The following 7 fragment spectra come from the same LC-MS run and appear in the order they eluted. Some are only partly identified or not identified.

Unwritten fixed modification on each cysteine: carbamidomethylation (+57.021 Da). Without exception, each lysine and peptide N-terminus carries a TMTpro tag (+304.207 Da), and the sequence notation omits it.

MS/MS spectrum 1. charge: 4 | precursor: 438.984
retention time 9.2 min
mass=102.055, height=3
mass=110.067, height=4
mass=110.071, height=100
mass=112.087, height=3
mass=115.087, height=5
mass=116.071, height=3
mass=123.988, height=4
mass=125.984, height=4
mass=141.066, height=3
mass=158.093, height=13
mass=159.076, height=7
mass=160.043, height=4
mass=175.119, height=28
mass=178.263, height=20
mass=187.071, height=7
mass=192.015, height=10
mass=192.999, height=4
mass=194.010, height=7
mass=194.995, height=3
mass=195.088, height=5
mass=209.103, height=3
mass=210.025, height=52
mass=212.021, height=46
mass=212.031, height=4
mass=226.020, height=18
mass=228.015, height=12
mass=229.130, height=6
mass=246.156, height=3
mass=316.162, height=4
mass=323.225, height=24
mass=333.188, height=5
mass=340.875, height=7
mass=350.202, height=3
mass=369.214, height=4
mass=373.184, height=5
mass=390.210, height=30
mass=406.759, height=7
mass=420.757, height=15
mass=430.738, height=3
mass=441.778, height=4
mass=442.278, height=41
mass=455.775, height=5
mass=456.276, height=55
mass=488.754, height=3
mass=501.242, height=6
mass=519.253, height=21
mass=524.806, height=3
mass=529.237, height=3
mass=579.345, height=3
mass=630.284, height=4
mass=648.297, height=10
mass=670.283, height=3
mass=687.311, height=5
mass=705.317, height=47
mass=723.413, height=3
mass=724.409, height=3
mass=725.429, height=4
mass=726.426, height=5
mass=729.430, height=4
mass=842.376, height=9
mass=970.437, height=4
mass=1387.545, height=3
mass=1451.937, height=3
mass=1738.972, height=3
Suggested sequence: unknown

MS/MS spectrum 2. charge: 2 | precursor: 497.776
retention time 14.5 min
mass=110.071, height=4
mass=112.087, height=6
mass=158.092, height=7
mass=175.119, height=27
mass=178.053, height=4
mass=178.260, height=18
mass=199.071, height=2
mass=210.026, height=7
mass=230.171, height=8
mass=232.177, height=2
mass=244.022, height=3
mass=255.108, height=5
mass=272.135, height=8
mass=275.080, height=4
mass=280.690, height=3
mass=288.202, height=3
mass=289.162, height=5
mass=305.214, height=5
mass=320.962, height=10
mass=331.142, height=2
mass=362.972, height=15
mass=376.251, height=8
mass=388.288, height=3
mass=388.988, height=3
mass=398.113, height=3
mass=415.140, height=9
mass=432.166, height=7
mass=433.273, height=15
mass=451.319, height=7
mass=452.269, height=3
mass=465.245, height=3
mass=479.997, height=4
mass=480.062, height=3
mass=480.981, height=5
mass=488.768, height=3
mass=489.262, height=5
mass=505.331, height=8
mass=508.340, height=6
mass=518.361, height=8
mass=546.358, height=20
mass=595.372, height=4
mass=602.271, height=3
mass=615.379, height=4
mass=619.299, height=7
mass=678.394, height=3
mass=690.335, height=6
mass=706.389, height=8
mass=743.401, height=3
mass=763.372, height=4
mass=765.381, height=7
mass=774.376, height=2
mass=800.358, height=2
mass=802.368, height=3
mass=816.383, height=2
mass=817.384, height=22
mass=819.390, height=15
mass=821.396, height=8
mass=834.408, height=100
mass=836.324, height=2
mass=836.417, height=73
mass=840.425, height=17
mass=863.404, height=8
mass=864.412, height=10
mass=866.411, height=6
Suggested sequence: AGGCGLR
Estimated confidence: 0.25
Alternative assignments: anything else - 0.75
Peak assignments:
112.087 → imm R-NH3
158.092 → y1-NH3
175.119 → y1
288.202 → y2
305.214 → cleaved tag
376.251 → b1
433.273 → b2
488.768 → precursor-H2O^2
489.262 → precursor-NH3^2
602.271 → y6-NH3
619.299 → y6

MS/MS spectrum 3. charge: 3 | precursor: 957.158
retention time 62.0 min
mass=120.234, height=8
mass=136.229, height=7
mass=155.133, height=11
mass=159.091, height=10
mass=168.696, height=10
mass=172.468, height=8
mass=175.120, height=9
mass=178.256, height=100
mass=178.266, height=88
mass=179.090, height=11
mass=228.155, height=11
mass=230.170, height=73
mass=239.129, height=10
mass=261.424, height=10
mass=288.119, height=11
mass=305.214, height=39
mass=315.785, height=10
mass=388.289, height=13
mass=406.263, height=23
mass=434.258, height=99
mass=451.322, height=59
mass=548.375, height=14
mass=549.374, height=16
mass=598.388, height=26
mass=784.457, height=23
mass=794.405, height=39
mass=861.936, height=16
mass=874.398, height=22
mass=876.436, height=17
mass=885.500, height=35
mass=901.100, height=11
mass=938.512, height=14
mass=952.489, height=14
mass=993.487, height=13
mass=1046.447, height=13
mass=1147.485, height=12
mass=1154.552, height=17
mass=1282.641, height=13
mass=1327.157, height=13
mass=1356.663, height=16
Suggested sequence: EPFKCDSDYYATGEFK
Estimated confidence: 0.90
Alternative assignments: none
Modified residues: only the fixed ones | Calculated monoisotopic mass: 2868.4462 Da | Bonds covered: 6 of 15
Peak assignments:
288.119 → internal-TGE
305.214 → cleaved tag
406.263 → a1
434.258 → b1
451.322 → y1
598.388 → y2
784.457 → y4
794.405 → b8^2
885.500 → y5
952.489 → internal-PFKCD

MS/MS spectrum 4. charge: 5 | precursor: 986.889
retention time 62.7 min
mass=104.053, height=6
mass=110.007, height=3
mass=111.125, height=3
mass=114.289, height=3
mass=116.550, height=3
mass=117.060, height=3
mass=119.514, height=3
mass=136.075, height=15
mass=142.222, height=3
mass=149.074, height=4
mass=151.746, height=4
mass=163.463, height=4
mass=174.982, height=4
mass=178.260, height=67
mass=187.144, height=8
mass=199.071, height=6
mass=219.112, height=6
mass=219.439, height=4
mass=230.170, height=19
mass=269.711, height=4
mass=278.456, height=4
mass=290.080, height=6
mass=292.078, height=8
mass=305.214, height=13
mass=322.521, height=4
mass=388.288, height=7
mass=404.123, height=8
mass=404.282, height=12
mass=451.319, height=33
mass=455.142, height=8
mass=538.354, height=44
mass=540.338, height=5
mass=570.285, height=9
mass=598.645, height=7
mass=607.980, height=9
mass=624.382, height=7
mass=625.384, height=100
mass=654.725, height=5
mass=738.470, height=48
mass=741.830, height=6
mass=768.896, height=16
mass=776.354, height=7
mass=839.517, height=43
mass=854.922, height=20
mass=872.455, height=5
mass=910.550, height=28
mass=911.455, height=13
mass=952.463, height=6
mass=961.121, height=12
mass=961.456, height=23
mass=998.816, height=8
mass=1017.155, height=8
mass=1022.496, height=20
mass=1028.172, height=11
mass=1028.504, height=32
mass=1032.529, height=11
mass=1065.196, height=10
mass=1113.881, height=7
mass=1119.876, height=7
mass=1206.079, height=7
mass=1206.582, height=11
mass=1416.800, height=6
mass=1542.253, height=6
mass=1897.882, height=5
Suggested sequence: unidentified

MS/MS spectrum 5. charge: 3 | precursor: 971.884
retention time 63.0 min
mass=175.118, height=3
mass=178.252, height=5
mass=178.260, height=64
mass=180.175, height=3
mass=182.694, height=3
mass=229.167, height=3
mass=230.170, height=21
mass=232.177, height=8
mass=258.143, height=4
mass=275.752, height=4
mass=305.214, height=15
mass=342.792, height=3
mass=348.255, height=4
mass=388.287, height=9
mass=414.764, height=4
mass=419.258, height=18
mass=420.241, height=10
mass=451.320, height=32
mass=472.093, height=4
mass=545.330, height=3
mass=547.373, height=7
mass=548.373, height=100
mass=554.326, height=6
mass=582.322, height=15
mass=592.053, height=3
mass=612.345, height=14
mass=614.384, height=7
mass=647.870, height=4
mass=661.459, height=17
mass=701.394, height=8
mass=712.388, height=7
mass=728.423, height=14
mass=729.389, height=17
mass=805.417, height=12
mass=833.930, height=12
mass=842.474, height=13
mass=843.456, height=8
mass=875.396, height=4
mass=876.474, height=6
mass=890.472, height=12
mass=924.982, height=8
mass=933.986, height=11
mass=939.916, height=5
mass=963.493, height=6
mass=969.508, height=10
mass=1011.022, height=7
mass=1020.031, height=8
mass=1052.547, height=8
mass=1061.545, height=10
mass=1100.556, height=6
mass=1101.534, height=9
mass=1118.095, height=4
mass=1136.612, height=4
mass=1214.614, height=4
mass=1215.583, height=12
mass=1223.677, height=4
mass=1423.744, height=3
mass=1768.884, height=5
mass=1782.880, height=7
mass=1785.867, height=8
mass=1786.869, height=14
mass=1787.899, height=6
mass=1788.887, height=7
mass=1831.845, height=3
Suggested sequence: DQQKDAEGEGLSATTLLPK
Estimated confidence: 0.99
Alternative assignments: none
Modified residues: only the fixed ones | Calculated monoisotopic mass: 2912.6277 Da | Bonds covered: 13 of 18
Peak assignments:
258.143 → internal-GLS
305.214 → cleaved tag
420.241 → b1
451.320 → y1
548.373 → y2
612.345 → b5^2
647.870 → b6^2
661.459 → y3
712.388 → b7^2
805.417 → b9^2
833.930 → b10^2
890.472 → b11^2
924.982 → b12-H2O^2
933.986 → b12^2
969.508 → b13^2
1011.022 → b14-H2O^2
1020.031 → b14^2
1061.545 → b15-H2O^2
1118.095 → b16-H2O^2
1223.677 → b5

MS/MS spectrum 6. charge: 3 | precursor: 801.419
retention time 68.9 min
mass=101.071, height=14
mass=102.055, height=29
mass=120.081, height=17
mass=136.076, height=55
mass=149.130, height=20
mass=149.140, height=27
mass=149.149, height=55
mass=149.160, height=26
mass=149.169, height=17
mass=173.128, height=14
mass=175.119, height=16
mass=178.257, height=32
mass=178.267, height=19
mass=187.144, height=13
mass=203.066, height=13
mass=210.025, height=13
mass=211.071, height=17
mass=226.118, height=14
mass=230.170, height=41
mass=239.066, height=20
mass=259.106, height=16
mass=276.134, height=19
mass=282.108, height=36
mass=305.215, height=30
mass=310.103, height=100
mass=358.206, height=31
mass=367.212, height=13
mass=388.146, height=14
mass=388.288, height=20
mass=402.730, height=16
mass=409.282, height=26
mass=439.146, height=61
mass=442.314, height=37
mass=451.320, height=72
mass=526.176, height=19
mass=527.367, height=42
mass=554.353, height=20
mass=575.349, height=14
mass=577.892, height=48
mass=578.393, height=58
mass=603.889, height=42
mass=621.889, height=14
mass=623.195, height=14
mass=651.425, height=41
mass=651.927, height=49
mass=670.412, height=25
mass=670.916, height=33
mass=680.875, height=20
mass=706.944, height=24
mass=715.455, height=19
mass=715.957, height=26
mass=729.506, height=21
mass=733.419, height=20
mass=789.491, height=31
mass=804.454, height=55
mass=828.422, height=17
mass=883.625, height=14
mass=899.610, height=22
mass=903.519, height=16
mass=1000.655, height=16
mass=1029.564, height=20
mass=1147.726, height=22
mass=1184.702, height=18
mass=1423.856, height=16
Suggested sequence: no reliable match

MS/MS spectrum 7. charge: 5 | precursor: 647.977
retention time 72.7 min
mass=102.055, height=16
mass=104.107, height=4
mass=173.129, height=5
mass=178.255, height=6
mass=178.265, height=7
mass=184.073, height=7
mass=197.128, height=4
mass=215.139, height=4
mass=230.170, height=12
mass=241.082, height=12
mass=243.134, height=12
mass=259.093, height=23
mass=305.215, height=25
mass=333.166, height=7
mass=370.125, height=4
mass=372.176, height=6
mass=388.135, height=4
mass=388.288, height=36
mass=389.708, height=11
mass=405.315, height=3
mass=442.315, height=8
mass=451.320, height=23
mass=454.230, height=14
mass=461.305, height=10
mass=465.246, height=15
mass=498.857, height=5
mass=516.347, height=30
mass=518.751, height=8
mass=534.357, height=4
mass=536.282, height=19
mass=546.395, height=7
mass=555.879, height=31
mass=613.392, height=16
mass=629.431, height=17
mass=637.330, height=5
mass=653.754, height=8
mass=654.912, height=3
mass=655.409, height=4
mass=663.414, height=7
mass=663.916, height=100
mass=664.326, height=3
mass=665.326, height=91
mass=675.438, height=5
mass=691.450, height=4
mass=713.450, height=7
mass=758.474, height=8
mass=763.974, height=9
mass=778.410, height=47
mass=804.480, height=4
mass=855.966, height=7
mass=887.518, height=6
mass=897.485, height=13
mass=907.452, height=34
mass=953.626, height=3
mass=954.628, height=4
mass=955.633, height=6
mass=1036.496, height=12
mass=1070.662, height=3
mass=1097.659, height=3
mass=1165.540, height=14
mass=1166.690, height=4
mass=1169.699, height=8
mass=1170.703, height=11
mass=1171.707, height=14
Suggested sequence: unassigned

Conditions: Species: Mus musculus. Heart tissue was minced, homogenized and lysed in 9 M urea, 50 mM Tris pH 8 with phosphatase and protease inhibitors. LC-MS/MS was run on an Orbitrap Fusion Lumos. The sample: material: heart. Protease: trypsin. The measurements used Orbitrap Fusion Lumos as the mass spectrometer and HCD for fragmentation.